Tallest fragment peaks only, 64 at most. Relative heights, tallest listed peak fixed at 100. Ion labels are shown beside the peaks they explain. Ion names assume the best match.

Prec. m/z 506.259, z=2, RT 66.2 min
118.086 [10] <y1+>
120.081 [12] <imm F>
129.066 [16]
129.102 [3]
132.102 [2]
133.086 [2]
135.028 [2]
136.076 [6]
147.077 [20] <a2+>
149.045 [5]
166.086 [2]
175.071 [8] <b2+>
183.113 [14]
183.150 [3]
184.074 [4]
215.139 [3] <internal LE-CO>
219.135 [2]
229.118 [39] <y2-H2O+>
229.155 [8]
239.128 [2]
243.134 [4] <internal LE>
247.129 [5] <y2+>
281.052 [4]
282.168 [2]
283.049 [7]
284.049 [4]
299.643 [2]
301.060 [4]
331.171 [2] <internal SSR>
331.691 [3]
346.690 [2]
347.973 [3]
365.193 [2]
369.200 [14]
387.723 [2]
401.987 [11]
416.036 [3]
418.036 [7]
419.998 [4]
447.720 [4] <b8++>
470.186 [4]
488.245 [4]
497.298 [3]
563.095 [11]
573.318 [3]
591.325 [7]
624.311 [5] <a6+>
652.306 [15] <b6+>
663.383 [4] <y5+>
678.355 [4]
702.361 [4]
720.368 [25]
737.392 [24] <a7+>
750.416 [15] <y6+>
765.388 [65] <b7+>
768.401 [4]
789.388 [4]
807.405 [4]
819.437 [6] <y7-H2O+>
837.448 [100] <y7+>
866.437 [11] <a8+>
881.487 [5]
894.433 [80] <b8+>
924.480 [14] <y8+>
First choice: SSSSRFLEV
Assignment confidence: 99%
Modified residues: none
Formula: C43H70N12O16
Monoisotopic mass: 1010.5033 Da
Bond coverage: 7 of 8
Protein match: Signal peptide peptidase-like 3 (SPPL3, Q8TCT6)
Protein positions: 376-384
Species: Homo sapiens
Residues whose order the peaks leave open: R5-F6

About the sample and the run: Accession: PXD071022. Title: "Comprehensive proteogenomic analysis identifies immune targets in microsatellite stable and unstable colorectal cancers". The biological source of the sample is Homo sapiens. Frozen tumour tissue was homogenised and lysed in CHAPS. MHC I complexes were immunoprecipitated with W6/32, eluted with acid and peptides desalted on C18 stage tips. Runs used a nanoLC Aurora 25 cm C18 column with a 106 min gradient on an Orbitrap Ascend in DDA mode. Sample conditions: material: primary tumor tissue (colon); clinical group: mucinous adenocarcinoma; extract: HLA class I peptides (W6/32 immunoprecipitation). The peptides were not produced by a protease digestion step. The measurements were made on Orbitrap Ascend.